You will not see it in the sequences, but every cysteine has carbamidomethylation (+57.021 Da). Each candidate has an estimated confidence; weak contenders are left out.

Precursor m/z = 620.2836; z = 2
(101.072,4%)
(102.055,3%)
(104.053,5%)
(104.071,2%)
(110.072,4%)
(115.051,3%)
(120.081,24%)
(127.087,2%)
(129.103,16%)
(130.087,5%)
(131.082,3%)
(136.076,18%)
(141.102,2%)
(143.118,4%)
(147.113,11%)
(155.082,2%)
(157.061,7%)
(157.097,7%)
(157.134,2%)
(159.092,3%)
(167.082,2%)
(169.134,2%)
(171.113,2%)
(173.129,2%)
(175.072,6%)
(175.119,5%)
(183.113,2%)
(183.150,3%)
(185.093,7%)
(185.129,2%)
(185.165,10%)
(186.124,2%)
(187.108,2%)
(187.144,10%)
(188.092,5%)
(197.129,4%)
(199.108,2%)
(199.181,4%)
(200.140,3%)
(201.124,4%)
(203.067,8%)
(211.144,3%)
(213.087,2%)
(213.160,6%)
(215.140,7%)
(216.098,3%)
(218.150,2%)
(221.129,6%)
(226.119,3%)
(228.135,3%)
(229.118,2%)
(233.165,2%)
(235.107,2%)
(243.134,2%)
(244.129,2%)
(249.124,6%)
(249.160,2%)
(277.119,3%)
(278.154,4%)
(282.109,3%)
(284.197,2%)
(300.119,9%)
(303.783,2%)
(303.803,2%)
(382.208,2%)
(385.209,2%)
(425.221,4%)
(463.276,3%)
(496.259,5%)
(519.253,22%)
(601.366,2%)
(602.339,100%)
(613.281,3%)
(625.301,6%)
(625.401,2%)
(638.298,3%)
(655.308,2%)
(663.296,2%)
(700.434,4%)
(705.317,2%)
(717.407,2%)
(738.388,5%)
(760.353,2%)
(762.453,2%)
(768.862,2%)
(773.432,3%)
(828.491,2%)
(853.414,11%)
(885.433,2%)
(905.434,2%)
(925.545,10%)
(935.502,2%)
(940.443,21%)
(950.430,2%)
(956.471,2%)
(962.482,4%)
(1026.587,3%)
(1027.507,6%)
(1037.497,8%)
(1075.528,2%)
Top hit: SDPSDIEAFMK
Probability: 99%
Mods: none
Chemical formula: C53H82N12O20S
Calculated monoisotopic mass: 1238.5489 Da
Ion assignments:
120.081	Imm-F
519.253	y(9)^2
940.443	y(8)
129.103	y(1)-H2O
853.414	y(7)
147.113	y(1)
300.119	b(3)
203.067	b(2)
1037.497	y(9)
175.072	a(2)
625.301	y(5)
130.087	y(1)-NH3
738.388	y(6)
104.053	Imm-M
496.259	y(4)
425.221	y(3)
278.154	y(2)
102.055	Imm-E
613.281	internal-PSDIEA
282.109	b(3)-H2O

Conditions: Species: Actinia fragacea. Sample conditions: extract: SDT buffer protein extract, trypsin digest. For digestion, trypsin was used. How were the spectra acquired? On Q Exactive HF, using HCD.